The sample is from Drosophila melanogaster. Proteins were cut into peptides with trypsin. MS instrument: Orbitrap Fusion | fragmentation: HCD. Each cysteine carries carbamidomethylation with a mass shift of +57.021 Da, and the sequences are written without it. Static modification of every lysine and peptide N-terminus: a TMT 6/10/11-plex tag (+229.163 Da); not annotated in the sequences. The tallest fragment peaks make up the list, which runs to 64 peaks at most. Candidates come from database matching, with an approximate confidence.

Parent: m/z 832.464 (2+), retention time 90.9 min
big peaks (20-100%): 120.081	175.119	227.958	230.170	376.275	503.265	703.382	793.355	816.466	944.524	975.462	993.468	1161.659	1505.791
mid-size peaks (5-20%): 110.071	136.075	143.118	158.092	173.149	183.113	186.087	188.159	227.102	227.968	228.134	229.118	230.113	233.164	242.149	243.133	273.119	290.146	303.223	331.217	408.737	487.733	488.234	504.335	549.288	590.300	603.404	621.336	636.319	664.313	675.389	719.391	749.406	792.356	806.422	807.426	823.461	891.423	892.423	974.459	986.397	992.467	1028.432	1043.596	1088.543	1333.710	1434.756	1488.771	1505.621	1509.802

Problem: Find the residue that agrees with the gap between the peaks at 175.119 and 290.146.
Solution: The spacing of 115.027 matches aspartate (D), whose residue mass is 115.027.

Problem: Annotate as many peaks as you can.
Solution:
  175.119 y1
  290.146 y2
  621.336 y5
  1161.659 y10
  1333.710 y12
  331.217 b1
  503.265 b3
  590.300 b4
  703.382 b5
  816.466 b6
  944.524 b7
  1043.596 b8
  158.092 y1-NH3
  273.119 y2-NH3
  303.223 a1
  675.389 a5
  823.461 precursor-H2O²⁺
  120.081 F immonium
  230.170 intact tag

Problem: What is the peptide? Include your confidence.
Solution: TGDSLLQVFALDR
Confidence in the match: high
Not ruled out: -

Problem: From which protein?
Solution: Uncharacterized protein, isoform C (BEST:GM10035, Q7PLP5), residues 434 to 446 (shared; other genes: 4).

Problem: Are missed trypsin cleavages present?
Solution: It has none.

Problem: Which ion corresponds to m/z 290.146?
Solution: Assignment for m/z 290.146: y2, i.e. the last 2 residues (DR), charge 1+.